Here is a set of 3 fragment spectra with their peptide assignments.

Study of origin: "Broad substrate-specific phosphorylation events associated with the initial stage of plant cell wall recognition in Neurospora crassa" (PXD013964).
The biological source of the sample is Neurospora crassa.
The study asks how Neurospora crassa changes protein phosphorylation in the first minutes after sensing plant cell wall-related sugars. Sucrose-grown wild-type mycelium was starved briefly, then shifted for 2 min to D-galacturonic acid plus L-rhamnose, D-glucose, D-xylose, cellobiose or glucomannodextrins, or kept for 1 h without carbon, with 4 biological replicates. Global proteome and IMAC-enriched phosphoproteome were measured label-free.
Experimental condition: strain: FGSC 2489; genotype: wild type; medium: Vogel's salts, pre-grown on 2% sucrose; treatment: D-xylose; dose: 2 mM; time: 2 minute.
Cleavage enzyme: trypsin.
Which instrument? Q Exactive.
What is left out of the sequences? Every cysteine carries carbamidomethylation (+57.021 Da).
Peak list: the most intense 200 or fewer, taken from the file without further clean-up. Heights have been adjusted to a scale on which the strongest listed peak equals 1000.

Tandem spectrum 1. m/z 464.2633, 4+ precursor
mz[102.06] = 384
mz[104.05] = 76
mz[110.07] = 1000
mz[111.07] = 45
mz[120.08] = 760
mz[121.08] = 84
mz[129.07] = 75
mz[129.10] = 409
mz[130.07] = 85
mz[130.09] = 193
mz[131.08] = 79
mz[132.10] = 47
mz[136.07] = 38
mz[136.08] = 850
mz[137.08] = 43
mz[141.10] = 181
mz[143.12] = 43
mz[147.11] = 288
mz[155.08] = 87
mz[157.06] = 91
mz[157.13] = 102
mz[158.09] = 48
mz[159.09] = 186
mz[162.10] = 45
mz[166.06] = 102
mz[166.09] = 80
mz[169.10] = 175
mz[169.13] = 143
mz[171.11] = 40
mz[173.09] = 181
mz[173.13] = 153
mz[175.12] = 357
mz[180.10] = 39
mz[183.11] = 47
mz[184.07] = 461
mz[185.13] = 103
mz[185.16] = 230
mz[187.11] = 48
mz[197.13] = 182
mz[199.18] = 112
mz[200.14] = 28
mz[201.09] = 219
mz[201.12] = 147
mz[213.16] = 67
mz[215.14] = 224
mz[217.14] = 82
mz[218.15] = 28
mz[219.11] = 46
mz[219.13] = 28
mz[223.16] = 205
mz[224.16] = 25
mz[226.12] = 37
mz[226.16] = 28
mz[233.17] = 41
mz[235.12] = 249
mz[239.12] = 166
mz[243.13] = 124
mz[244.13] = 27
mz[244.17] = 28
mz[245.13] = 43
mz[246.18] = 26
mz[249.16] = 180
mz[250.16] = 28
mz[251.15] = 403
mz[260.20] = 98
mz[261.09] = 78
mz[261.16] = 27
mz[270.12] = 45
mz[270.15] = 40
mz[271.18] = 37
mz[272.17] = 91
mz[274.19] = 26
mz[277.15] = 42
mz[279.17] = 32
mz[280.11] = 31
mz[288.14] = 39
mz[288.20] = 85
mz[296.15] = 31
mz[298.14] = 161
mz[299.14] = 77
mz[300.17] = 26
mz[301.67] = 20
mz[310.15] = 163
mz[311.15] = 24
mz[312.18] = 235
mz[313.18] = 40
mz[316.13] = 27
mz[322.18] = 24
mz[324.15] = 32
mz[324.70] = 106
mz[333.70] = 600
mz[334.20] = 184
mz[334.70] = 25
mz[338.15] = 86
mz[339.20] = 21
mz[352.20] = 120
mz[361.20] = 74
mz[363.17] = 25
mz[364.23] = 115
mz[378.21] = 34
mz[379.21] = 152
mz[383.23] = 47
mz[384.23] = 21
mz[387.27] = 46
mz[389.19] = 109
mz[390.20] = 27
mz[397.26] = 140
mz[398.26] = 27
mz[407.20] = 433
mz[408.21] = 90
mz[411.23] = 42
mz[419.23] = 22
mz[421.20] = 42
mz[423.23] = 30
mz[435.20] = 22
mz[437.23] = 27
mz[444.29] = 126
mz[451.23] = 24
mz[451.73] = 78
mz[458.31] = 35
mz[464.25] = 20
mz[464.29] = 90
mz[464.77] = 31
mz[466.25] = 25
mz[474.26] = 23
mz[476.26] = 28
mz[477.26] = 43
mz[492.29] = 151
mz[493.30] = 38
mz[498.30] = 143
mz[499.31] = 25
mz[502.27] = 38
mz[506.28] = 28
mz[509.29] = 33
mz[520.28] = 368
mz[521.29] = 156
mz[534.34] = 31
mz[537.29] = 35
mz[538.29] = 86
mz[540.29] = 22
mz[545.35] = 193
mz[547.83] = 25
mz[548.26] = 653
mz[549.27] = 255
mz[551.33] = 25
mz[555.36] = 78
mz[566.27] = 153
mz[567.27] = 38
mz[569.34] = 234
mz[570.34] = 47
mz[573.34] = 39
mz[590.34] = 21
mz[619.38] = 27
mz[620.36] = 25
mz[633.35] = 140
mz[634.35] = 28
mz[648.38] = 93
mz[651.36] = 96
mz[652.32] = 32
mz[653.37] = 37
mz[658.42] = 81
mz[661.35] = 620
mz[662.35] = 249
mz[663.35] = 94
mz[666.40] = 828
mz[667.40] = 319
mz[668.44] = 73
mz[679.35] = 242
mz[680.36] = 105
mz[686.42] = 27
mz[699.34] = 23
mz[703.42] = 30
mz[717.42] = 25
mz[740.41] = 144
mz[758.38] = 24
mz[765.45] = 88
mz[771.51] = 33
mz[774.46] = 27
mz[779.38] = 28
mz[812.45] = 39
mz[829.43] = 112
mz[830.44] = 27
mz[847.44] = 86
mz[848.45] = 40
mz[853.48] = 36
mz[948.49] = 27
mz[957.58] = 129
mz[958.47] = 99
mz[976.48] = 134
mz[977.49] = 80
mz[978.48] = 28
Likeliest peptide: EWLHLPAEIVPATHIK
Confidence: 99%
Could also be: none
Fragment annotation: 102.06: a1, 110.07: imm H, 111.07: imm H isotope, 129.10: y1-H2O, 130.09: y1-NH3, 147.11: y1, 159.09: imm W, 260.20: y2, 288.14: a2, 310.15: ATH internal, 311.15: ATH internal isotope, 316.13: b2, 324.70: y6-H2O++, 333.70: y6++, 334.20: y6++ isotope, 334.70: y6++ 2nd isotope, 352.20: THI internal, 364.23: LHL internal, 383.23: y7++, 397.26: y3, 407.20: PATH internal, 408.21: PATH internal isotope, 411.23: LPAE internal, 423.23: ATHI internal, 437.23: WLH internal, 498.30: y4, 499.31: y4 isotope, 548.26: b4-H2O, 549.27: b4-H2O isotope, 551.33: y5-H2O, 566.27: b4, 567.27: b4 isotope, 569.34: y5, 634.35: b11-H2O++, 648.38: y6-H2O, 651.36: a5, 661.35: b5-H2O, 662.35: b5-H2O isotope, 663.35: b5-H2O 2nd isotope, 666.40: y6, 667.40: y6 isotope, 679.35: b5, 680.36: b5 isotope, 765.45: y7, 829.43: b7-H2O, 830.44: b7-H2O isotope, 847.44: b7, 948.49: a8, 958.47: b8-H2O, 976.48: b8

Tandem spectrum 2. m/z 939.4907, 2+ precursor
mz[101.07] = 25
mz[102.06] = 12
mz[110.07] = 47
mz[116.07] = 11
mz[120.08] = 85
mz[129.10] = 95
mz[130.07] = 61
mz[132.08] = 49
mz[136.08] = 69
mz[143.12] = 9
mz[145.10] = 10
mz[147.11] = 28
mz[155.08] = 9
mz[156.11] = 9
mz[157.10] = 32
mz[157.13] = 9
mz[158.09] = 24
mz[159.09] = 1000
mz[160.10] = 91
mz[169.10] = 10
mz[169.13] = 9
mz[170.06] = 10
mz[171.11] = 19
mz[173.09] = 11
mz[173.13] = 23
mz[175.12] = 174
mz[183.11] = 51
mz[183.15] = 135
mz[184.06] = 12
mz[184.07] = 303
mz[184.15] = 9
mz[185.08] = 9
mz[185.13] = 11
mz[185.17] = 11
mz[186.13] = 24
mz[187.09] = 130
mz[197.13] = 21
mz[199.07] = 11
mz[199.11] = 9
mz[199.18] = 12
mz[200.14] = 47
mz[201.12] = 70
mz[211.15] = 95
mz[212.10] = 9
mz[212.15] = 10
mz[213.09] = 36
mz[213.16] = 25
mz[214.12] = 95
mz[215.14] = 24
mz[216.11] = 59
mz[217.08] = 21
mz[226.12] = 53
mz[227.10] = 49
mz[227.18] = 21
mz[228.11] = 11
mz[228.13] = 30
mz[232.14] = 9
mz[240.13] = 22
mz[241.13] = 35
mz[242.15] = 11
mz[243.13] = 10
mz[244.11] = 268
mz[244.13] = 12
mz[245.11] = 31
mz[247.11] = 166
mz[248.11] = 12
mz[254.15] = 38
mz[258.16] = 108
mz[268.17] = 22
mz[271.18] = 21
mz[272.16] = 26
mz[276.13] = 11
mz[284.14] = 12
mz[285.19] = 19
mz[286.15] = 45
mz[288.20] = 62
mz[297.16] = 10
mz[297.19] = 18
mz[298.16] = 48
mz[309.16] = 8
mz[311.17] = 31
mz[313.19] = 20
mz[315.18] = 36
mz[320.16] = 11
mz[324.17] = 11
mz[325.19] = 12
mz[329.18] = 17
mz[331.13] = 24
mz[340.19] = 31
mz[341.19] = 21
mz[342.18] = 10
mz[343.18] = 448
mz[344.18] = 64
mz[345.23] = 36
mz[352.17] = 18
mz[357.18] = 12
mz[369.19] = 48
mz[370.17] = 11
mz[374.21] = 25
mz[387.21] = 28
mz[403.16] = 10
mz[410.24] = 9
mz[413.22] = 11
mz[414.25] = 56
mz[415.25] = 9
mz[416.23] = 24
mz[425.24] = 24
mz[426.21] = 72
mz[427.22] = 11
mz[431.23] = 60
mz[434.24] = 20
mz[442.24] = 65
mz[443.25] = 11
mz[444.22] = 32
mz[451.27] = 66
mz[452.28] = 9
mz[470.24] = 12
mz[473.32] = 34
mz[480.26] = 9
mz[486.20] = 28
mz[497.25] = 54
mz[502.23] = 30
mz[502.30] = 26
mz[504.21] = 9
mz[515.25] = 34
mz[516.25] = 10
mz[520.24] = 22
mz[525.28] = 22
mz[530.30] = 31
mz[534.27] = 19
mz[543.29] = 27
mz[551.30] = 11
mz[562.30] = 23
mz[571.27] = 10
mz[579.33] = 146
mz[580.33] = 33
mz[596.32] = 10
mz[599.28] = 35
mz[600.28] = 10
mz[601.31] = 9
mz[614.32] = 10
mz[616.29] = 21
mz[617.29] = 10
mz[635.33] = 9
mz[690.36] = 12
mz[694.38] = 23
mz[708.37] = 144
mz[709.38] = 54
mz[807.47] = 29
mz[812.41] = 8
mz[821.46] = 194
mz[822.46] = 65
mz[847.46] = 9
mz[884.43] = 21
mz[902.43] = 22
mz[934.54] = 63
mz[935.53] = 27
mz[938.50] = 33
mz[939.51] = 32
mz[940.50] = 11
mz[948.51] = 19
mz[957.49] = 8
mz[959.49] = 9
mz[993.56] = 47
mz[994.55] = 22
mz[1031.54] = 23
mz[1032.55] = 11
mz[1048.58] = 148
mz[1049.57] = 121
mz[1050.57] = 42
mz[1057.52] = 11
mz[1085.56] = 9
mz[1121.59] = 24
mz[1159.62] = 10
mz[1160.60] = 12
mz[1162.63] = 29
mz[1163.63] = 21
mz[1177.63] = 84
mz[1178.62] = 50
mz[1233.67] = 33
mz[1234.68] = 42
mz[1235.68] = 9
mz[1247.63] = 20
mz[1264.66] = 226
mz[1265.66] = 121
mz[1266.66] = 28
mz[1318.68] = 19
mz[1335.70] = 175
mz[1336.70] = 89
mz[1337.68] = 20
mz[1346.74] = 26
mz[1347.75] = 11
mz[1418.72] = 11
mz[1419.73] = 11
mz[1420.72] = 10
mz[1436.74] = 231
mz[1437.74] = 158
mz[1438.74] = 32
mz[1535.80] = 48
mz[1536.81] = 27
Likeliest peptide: VGWVTASENIIEQYLR
Confidence: 99%
Could also be: none
Fragment annotation: 101.07: imm Q, 102.06: imm E, 129.10: a2, 136.08: imm Y, 145.10: TA-CO internal, 155.08: TA-H2O internal, 157.10: b2, 158.09: y1-NH3, 159.09: imm W, 160.10: imm W isotope, 173.09: TA internal, 173.13: VT-CO internal, 175.12: y1, 183.11: VT-H2O internal, 199.07: SE-H2O internal, 199.18: II-CO internal, 200.14: NI-CO internal, 201.12: VT internal, 215.14: IE-CO internal, 216.11: GW-CO internal, 217.08: SE internal, 227.18: II internal, 228.13: NI internal, 243.13: IE internal, 244.11: GW internal, 245.11: GW internal isotope, 254.15: VTA-H2O internal, 258.16: WV-CO internal, 271.18: y2-NH3, 272.16: VTA internal, 286.15: WV internal, 288.20: y2, 315.18: a3, 331.13: SEN internal, 343.18: b3, 344.18: b3 isotope, 357.18: ENI internal, 369.19: WVT-H2O internal, 387.21: WVT internal, 414.25: a4, 434.24: y3-NH3, 442.24: b4, 443.25: b4 isotope, 451.27: y3, 525.28: b5-H2O, 543.29: b5, 562.30: y4-NH3, 579.33: y4, 580.33: y4 isotope, 596.32: b6-H2O, 690.36: y5-H2O, 708.37: y5, 709.38: y5 isotope, 821.46: y6, 822.46: y6 isotope, 934.54: y7, 1048.58: y8, 1159.62: y9-H2O, 1160.60: y9-NH3, 1177.63: y9, 1247.63: y10-NH3, 1264.66: y10, 1265.66: y10 isotope, 1266.66: y10 2nd isotope, 1318.68: y11-NH3, 1335.70: y11, 1336.70: y11 isotope, 1418.72: y12-H2O, 1419.73: y12-NH3, 1436.74: y12, 1437.74: y12 isotope, 1438.74: y12 2nd isotope, 1535.80: y13, 1536.81: y13 isotope

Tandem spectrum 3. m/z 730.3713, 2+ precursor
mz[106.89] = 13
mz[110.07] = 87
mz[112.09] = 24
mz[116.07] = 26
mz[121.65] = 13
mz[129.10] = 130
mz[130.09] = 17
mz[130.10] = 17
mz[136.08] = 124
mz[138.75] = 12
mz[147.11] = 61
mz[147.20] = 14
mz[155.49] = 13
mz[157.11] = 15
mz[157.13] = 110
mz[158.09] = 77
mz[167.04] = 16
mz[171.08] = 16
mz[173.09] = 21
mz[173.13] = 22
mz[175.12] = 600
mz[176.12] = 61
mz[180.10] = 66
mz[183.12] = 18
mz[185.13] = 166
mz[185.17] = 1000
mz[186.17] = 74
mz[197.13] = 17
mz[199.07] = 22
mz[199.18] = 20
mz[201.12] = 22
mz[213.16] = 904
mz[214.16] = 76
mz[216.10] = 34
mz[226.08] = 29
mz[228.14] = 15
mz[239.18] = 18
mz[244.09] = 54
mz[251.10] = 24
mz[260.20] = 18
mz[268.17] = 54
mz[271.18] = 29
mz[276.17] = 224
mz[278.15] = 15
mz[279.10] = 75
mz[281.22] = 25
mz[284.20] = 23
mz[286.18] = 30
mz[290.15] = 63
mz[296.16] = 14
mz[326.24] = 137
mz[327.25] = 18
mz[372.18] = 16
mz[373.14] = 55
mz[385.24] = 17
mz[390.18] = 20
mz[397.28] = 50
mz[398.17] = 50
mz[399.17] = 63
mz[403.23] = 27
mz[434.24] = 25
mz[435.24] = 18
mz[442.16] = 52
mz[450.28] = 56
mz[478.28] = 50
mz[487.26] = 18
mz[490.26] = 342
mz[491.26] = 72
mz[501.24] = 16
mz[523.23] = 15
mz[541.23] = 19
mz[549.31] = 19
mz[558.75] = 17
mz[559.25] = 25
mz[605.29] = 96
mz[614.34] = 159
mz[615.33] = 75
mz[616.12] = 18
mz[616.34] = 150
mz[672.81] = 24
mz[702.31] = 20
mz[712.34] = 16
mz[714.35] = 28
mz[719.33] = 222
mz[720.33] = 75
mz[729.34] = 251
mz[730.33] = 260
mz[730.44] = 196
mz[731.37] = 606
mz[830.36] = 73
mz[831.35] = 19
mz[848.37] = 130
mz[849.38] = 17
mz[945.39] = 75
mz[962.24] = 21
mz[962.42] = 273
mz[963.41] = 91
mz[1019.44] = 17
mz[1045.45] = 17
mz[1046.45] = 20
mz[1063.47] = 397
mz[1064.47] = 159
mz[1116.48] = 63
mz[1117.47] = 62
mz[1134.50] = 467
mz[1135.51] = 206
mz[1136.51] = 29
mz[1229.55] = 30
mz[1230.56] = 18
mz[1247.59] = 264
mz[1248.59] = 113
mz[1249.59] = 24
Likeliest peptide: LVIATNENDSLDR
Confidence: 99%
Could also be: none
Fragment annotation: 112.09: imm R-NH3, 157.11: y1-H2O, 157.13: IA-CO internal, 158.09: y1-NH3, 173.09: AT internal, 173.13: SL-CO internal, 175.12: y1, 176.12: y1 isotope, 183.12: SL-H2O internal, 185.13: IA internal, 185.17: a2, 186.17: a2 isotope, 201.12: SL internal, 213.16: b2, 214.16: b2 isotope, 216.10: TN internal, 226.08: NE-H2O internal, 244.09: NE internal, 268.17: IAT-H2O internal, 284.20: VIA internal, 286.18: IAT internal, 290.15: y2, 326.24: b3, 327.25: b3 isotope, 385.24: VIAT internal, 397.28: b4, 403.23: y3, 490.26: y4, 523.23: y9-H2O++, 558.75: y10-H2O++, 605.29: y5, 702.31: y6-NH3, 719.33: y6, 830.36: y7-H2O, 831.35: y7-NH3, 848.37: y7, 849.38: y7 isotope, 945.39: y8-NH3, 962.42: y8, 1045.45: y9-H2O, 1046.45: y9-NH3, 1063.47: y9, 1064.47: y9 isotope, 1116.48: y10-H2O, 1134.50: y10, 1135.51: y10 isotope, 1136.51: y10 2nd isotope, 1247.59: y11, 1248.59: y11 isotope, 1249.59: y11 2nd isotope